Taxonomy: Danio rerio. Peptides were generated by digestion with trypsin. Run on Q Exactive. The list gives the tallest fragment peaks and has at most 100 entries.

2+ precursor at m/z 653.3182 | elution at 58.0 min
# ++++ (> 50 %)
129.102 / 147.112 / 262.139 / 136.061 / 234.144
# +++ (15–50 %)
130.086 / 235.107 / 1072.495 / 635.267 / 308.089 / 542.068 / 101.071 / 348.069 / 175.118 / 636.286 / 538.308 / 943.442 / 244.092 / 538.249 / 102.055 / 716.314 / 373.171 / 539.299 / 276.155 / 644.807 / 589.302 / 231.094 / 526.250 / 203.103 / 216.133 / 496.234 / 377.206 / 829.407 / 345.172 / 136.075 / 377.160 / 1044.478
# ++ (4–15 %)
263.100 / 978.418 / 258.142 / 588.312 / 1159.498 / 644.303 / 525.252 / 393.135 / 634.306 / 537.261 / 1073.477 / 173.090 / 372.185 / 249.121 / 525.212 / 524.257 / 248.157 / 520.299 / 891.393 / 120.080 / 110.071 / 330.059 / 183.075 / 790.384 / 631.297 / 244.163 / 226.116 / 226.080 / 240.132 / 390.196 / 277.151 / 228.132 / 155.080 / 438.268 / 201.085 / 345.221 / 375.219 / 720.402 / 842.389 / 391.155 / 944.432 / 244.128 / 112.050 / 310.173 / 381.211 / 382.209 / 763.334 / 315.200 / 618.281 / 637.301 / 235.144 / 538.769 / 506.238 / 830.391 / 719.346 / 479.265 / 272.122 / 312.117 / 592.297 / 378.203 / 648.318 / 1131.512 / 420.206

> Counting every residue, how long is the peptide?
Peptide length = 11 residues.

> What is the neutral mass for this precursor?
M = (m/z − 1.00728) × 2 = 1304.622 Da.

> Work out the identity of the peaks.
147.11 y1 +K, 234.14 y2 +S, 719.35 y6, 790.38 y7 +A, 231.09 b2 +TE, 716.31 b6, 829.41 b7 +L, 943.44 b8 +N, 1072.50 b9 +E, 1159.50 b10 +S, 129.10 y1-H2O, 130.09 y1-NH3, 216.13 y2-H2O, 345.17 y3-H2O, 203.10 a2, 644.30 precursor-H2O²⁺, 644.81 precursor-NH3²⁺, 102.06 E immonium

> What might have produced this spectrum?
TEERAELNESK
Confidence: almost certain

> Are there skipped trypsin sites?
The number of missed sites is 1: after R4.